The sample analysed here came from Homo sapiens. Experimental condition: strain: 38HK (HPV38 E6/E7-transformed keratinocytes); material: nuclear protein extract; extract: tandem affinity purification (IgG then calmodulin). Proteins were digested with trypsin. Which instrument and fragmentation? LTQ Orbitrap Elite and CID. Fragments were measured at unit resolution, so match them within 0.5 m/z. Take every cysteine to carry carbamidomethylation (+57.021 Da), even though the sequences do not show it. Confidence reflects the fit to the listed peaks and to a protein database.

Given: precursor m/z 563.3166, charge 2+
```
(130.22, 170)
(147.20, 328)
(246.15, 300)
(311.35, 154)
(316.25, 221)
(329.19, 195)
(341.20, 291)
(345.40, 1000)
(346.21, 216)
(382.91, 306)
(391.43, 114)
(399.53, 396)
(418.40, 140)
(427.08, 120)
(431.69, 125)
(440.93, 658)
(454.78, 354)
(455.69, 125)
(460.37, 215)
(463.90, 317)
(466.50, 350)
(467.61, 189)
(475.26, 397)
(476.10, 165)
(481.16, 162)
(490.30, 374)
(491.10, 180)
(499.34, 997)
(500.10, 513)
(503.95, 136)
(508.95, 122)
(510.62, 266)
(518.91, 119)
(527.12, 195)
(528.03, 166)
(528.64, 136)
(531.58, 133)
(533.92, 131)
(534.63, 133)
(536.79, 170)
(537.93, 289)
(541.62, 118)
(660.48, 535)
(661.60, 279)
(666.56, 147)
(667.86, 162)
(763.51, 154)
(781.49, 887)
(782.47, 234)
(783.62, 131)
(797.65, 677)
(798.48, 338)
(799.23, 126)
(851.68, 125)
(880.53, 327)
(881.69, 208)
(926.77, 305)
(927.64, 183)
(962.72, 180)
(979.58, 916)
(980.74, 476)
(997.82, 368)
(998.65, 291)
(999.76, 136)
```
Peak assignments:
y(1)-NH3 130.22
y(1) 147.20
y(2) 246.15
b(3)-H2O 311.35
b(3) 329.19
y(3) 345.40
y(7)++ 399.53
b(8)++ 440.93
y(4) 460.37
y(8)++ 463.90
b(4) 466.50
y(9)++ 499.34
y(6) 660.48
y(6) 13C 661.60
b(6) 666.56
b(7)-H2O 763.51
b(7) 781.49
b(7) 13C 782.47
y(7) 797.65
y(7) 13C 798.48
b(8) 880.53
b(8) 13C 881.69
y(8) 926.77
y(8) 13C 927.64
b(9) 979.58
b(9) 13C 980.74
y(9) 997.82
y(9) 13C 998.65
Leading candidate: KAEHVTDVVK
How sure: 99%
Modifications: none
Error: -0.3 ppm
Matched intensity: 62%
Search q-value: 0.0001
Species: Homo sapiens
Order taken from the database: V5-T6